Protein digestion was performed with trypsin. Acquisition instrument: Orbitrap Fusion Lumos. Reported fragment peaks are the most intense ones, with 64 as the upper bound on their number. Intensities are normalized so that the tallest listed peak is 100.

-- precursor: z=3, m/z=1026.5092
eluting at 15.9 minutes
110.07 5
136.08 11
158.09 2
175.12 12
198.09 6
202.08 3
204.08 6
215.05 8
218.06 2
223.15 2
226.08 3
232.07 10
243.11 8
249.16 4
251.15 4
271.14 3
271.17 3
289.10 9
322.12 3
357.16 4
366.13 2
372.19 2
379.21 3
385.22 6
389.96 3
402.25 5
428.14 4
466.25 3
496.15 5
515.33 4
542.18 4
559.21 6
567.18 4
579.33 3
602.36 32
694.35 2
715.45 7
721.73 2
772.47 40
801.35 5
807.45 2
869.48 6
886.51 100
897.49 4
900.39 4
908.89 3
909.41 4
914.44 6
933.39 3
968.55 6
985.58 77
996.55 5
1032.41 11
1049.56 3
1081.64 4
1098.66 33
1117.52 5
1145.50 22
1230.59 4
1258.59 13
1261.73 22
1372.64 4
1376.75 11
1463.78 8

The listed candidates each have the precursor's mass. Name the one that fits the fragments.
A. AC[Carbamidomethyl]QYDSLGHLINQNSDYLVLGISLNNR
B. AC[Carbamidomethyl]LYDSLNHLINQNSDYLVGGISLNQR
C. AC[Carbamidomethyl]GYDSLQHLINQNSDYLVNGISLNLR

AC[Carbamidomethyl]GYDSLQHLINQNSDYLVNGISLNLR, choice C. Number of matched b and y ions: 13 for A, 3 for B and 20 for C.

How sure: confident
Marked peaks:
m/z 110.07: H immonium
m/z 136.08: Y immonium
m/z 158.09: y1-NH3
m/z 175.12: y1
m/z 202.08: internal-NS
m/z 204.08: a2
m/z 218.06: internal-C[Carbamidomethyl]G
m/z 223.15: internal-HL-CO
m/z 232.07: b2
m/z 243.11: internal-NQ
m/z 251.15: internal-HL
m/z 271.14: internal-VNG
m/z 271.17: y2-NH3
m/z 289.10: b3
m/z 366.13: internal-YDS
m/z 372.19: internal-NGIS
m/z 379.21: internal-LQH
m/z 385.22: y3-NH3
m/z 402.25: y3
m/z 496.15: internal-C[Carbamidomethyl]GYD
m/z 515.33: y4
m/z 567.18: b5
m/z 602.36: y5
m/z 715.45: y6
m/z 772.47: y7
m/z 869.48: y8-NH3
m/z 886.51: y8
m/z 900.39: b16-NH3^2
m/z 908.89: b16^2
m/z 968.55: y9-NH3
m/z 985.58: y9
m/z 1032.41: b9
m/z 1081.64: y10-NH3
m/z 1098.66: y10
m/z 1145.50: b10
m/z 1230.59: a11
m/z 1258.59: b11
m/z 1261.73: y11
m/z 1372.64: b12
m/z 1376.75: y12
m/z 1463.78: y13